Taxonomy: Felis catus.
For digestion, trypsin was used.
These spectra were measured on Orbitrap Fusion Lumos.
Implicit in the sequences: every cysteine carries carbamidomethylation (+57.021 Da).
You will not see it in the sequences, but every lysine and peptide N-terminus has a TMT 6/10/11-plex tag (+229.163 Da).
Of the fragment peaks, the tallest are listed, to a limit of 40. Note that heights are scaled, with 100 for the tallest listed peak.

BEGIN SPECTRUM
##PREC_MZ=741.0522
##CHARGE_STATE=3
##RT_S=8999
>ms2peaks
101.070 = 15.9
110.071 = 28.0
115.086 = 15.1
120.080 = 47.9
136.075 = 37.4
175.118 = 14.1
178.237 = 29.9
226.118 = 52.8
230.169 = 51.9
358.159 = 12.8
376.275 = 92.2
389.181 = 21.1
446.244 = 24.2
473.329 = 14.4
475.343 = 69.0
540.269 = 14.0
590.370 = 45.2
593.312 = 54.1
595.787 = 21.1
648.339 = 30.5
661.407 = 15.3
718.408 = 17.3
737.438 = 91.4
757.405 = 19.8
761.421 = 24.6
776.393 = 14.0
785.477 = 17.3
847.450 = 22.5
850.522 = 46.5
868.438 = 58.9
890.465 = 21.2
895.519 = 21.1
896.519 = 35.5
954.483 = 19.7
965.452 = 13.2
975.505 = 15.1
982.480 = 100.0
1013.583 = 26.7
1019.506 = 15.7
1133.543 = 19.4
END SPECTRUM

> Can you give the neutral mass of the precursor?
In daltons, 2220.135, from (m/z − 1.00728) × 3.

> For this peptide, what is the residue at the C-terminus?
R, that is, arginine.

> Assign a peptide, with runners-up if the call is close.
STTELEENLQELTDLTR - 0.99

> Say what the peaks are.
175.118 [y1]; 718.408 [y6]; 847.450 [y7]; 975.505 [y8]; 648.339 [b4]; 761.421 [b5]; 890.465 [b6]; 1019.506 [b7]; 1133.543 [b8]; 593.312 [y10-NH3 2+]; 101.070 [imm(Q)]; 230.169 [tag ion]